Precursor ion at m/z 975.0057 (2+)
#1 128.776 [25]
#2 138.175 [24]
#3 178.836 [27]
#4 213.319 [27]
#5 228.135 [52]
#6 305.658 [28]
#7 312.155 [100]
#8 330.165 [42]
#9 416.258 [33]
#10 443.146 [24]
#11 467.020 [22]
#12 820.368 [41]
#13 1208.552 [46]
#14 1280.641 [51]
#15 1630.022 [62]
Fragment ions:
ion	m/z
b3-H2O	312.155
b3	330.165
y4	416.258
y8	820.368
Hits:
- DTLLNLAQFLSSDDLAGR 60%

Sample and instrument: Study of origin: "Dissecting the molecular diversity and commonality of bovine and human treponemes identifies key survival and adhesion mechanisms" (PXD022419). Experimental condition: organism: Treponema pedis; material: cell pellet. For digestion, trypsin was used. MS instrument: Q Exactive.